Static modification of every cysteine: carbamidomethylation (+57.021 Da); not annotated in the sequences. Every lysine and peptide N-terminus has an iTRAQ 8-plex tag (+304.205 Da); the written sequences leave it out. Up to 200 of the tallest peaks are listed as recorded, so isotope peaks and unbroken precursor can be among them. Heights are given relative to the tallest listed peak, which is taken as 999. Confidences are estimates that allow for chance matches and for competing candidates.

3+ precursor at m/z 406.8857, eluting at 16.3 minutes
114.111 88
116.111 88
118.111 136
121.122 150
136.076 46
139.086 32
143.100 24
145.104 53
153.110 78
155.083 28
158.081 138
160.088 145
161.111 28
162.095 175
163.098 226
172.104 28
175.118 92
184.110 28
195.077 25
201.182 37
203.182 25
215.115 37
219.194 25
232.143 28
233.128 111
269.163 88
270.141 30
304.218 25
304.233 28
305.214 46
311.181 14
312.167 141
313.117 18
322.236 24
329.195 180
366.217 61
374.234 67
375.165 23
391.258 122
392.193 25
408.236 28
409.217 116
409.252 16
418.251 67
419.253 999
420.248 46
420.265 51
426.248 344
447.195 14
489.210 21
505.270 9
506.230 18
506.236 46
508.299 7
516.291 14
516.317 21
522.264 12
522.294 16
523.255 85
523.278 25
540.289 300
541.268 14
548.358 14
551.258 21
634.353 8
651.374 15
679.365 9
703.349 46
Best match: NPYNPPGR
Assignment confidence: 99%
Formula: C47[13C]7H83N16[15N]O15
Mass error: -8.8 ppm
Intensity explained: 62%
Source protein: Titin (TTN, A0ABI8A553)
Neutral mass: 1217.635 Da
Fragment annotation: 175.118 is y1; 232.143 is y2; 329.195 is y3; 426.248 is y4; 540.289 is y5; 703.349 is y6; 419.253 is b1; 516.317 is b2; 679.365 is b3; 215.115 is y2-NH3; 311.181 is y3-H2O; 312.167 is y3-NH3; 408.236 is y4-H2O; 409.217 is y4-NH3; 523.255 is y5-NH3; 392.193 is y7-NH3^2+; 391.258 is a1; 651.374 is a3; 155.083 is int. PG; 375.165 is int. PYN; 136.076 is imm Y; 305.214 is intact tag; 114.111 is tag reporter; 116.111 is tag reporter; 118.111 is tag reporter; 121.122 is tag reporter

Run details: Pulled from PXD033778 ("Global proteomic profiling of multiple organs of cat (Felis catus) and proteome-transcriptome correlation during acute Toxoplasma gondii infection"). The material is from Felis catus. Enzyme used for proteolysis: trypsin. Instrument | TripleTOF 5600.